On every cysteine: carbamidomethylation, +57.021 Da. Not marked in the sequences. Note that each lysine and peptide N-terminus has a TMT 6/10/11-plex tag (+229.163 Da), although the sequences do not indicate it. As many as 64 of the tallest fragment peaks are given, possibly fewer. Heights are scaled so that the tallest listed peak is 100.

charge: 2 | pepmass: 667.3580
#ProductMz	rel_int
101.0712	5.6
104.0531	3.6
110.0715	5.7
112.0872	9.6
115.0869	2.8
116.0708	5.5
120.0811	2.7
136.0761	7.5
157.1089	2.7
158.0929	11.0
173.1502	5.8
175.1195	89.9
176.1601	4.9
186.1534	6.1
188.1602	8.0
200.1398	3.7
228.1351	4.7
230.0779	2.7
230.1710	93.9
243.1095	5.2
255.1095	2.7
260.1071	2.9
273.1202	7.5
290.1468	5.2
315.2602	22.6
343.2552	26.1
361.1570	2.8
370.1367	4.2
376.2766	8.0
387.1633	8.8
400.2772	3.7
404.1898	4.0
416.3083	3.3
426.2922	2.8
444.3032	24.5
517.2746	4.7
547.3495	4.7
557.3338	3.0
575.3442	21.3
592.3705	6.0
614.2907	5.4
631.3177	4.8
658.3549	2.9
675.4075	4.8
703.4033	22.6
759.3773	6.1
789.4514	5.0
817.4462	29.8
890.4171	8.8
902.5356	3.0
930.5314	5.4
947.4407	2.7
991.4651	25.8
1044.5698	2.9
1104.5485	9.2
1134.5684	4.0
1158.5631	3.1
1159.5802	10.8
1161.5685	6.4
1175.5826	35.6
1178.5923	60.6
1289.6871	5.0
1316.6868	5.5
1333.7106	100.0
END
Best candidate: LTMQNLNDR
Confidence: 70%
Competing matches: ITMQNLNDR, probability 30%
Matched peaks (top candidate): 101.0712 (Imm-Q), 104.0531 (Imm-M), 112.0872 (Imm-R-NH3), 157.1089 (y(1)-H2O+), 158.0929 (y(1)-NH3+), 175.1195 (y(1)+), 200.1398 (internal NL-CO), 228.1351 (internal NL), 230.0779 (internal ND), 230.1710 (intact tag), 243.1095 (internal QN), 260.1071 (internal MQ), 273.1202 (y(2)-NH3+), 290.1468 (y(2)+), 315.2602 (a(1)+), 343.2552 (b(1)+), 361.1570 (internal TMQ), 387.1633 (y(3)-NH3+), 404.1898 (y(3)+), 416.3083 (a(2)+), 426.2922 (b(2)-H2O+), 444.3032 (b(2)+), 517.2746 (y(4)+), 547.3495 (a(3)+), 557.3338 (b(3)-H2O+), 575.3442 (b(3)+), 614.2907 (y(5)-NH3+), 631.3177 (y(5)+), 658.3549 (precursor-H2O++), 675.4075 (a(4)+), 703.4033 (b(4)+), 759.3773 (y(6)+), 789.4514 (a(5)+), 817.4462 (b(5)+), 890.4171 (y(7)+), 902.5356 (a(6)+), 930.5314 (b(6)+), 991.4651 (y(8)+), 1044.5698 (b(7)+), 1333.7106 (precursor+)

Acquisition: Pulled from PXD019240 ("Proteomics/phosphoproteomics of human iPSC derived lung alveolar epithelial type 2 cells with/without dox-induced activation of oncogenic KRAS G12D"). Organism of origin: Homo sapiens. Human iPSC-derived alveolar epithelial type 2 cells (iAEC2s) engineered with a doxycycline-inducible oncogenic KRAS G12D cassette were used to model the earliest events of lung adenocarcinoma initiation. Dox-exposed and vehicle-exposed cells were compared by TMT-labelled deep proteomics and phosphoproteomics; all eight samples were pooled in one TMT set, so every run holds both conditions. Conditions of this sample: strain: iPSC line with NKX2-1 GFP and SFTPC tdTomato reporters; material: iPSC-derived alveolar epithelial type 2 cells; genotype: doxycycline-inducible KRAS G12D in AAVS1; extract: whole proteome; tmt mix: doxycycline vs vehicle. The digesting enzyme was trypsin. Note that the instrument was Q Exactive HF-X. Fragment m/z values are singly charged equivalents where a charge could be assigned, and as recorded otherwise.